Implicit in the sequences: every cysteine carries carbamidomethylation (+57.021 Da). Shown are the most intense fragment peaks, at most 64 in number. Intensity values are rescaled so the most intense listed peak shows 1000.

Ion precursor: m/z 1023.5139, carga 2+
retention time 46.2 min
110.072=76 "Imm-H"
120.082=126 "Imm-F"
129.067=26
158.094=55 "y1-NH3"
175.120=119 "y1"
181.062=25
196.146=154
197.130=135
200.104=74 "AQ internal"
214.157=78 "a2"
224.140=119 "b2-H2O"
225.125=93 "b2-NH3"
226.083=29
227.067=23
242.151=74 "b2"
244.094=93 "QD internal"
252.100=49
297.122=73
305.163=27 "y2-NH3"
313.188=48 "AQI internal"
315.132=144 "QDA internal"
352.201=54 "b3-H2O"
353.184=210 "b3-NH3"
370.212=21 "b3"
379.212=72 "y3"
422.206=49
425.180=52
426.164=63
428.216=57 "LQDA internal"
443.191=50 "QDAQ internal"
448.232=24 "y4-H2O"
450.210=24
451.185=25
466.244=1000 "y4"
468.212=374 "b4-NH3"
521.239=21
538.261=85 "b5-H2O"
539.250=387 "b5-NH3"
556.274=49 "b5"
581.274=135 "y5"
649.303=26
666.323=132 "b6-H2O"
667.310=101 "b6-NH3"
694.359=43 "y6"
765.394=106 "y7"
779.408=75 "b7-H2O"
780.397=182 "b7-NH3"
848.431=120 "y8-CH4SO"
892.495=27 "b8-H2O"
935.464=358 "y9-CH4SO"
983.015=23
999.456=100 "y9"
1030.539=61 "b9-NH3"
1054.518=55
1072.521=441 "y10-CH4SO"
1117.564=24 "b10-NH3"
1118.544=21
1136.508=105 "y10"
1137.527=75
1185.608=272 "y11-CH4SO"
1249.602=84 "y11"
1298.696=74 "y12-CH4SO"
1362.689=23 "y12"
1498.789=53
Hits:
1. QLQDAQILHSM(+15.99)AIDSGFR	confident
Mods: oxidation on M11
Elemental formula: C87H140N26O29S
Mass error: +6.5 ppm

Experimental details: Sampled organism(s): Homo sapiens. Enzyme: trypsin. Ions fragmented via HCD.